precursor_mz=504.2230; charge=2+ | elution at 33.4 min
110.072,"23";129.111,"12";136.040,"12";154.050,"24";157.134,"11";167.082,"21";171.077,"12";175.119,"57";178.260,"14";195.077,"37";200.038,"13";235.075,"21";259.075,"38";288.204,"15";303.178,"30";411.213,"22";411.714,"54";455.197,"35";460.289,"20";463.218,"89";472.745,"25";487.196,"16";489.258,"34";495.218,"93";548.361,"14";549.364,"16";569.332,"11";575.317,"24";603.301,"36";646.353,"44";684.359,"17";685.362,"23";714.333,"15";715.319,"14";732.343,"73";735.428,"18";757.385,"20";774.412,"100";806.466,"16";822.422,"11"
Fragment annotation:
  495.218 prec-H2O++
  732.343 y_5
  175.119 y_1
  259.075 b_2-NH3
  603.301 y_4
  489.258 y_3
  303.178 y_2
  714.333 y_5-H2O
  715.319 y_5-NH3
Best match: QM(+15.99)ENWQR (secure, 99%)
Theoretical neutral mass: 1006.4291 Da
Precursor mass error: +2.4 ppm
Matched intensity: 33%
Cleavages seen: 5 of 6
Source protein: Probable 3-oxoacyl-(Acyl-acp) synthase II protein (RHE_CH02476, Q2K7D3)
Protein's organism: Rhizobium etli
Neutral mass: 1006.431 Da
Order not shown by the fragments: Q1-M2
Looks chimeric with: SM(+15.99)QADTALR, 2+, precursor 504.74. Ions: b_2 235.075, y_2 288.204, y_4 460.289, y_5 575.317, y_6 646.353, y_7 774.412

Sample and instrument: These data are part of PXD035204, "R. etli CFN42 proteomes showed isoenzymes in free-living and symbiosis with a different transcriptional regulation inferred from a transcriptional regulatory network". The sample is from Rhizobium etli CFN 42. Sample conditions: strain: CFN42; material: free-living cells; setting: free-living culture; time: 6 h growth; medium: minimal medium with ammonium chloride and succinate. Protease: trypsin. Spectra were acquired by HCD fragmentation; the instrument was LTQ.